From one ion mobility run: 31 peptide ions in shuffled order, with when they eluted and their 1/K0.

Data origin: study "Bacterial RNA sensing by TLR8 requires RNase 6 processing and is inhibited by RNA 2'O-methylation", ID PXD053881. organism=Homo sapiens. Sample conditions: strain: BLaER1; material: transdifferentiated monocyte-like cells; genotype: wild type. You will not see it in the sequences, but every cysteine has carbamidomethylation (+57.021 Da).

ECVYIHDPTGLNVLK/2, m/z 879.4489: 62.6 min, 1/K0 1.095
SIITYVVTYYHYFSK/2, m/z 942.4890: 88.8 min, 1/K0 1.181
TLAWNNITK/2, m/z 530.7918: 44.1 min, 1/K0 0.848
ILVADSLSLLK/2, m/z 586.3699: 77.0 min, 1/K0 0.932
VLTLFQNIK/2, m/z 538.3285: 67.6 min, 1/K0 0.872
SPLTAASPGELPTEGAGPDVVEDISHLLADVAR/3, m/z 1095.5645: 95.2 min, 1/K0 1.134
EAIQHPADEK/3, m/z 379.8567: 4.6 min, 1/K0 0.742
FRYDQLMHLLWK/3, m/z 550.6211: 84.3 min, 1/K0 0.828
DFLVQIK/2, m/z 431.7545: 59.0 min, 1/K0 0.787
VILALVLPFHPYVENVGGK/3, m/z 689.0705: 86.9 min, 1/K0 0.966
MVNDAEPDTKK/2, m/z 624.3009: 6.6 min, 1/K0 0.929
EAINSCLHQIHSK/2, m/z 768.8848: 14.3 min, 1/K0 1.044
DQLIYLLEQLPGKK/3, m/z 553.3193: 83.2 min, 1/K0 0.844
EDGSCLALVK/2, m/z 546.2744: 34.6 min, 1/K0 0.866
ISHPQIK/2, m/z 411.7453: 7.3 min, 1/K0 0.784
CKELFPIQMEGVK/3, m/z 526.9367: 60.7 min, 1/K0 0.814
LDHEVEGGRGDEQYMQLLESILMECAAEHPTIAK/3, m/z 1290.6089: 88.4 min, 1/K0 1.384
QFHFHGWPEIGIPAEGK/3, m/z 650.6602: 69.3 min, 1/K0 0.864
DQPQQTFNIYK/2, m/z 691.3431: 44.6 min, 1/K0 0.959
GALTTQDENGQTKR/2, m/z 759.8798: 6.6 min, 1/K0 1.052
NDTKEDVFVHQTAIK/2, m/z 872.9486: 25.5 min, 1/K0 1.079
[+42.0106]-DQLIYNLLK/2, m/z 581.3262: 87.6 min, 1/K0 0.906
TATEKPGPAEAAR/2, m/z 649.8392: 6.3 min, 1/K0 0.930
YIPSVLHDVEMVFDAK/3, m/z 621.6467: 87.6 min, 1/K0 0.874
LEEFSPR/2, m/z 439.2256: 21.4 min, 1/K0 0.820
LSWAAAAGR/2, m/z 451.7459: 32.5 min, 1/K0 0.800
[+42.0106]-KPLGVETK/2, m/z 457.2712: 24.3 min, 1/K0 0.810
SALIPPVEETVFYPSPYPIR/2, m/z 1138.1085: 86.2 min, 1/K0 1.255
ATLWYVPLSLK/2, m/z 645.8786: 84.1 min, 1/K0 0.964
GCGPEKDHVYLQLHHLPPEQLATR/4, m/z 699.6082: 44.8 min, 1/K0 0.891
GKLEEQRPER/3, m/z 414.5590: 3.7 min, 1/K0 0.734